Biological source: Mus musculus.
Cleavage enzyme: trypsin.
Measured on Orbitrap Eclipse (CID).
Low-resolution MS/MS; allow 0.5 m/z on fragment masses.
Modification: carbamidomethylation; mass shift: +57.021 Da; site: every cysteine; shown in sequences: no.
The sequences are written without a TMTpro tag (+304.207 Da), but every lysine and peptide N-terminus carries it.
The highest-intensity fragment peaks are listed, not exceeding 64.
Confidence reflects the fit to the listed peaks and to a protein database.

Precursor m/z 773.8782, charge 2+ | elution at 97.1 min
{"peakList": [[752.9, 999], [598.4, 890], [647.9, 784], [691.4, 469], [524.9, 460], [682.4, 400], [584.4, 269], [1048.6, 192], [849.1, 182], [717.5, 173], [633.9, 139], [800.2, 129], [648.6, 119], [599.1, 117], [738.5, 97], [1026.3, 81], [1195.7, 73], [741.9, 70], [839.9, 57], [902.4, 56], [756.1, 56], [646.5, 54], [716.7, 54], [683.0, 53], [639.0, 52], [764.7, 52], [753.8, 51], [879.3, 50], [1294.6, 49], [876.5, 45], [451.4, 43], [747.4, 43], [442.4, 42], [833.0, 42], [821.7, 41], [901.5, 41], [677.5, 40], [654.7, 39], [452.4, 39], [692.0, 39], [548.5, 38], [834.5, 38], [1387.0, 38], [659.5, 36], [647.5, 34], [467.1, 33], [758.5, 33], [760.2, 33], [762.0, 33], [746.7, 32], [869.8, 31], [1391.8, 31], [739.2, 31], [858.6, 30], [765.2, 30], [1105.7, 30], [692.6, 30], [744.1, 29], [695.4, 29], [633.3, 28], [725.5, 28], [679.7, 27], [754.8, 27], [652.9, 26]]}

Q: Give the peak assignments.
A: b8++ = 598.4; b9++ = 647.9; b10++ = 691.4; b7++ = 524.9; y9 or b7 = 1048.6; b8 = 1195.7; b3 = 646.5; b9 = 1294.6; b5 = 876.5; b1 = 442.4; y8 = 901.5; b5-H2O = 858.6; y10 = 1105.7

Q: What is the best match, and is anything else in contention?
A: HGFETGDFVSF (very high, 98%)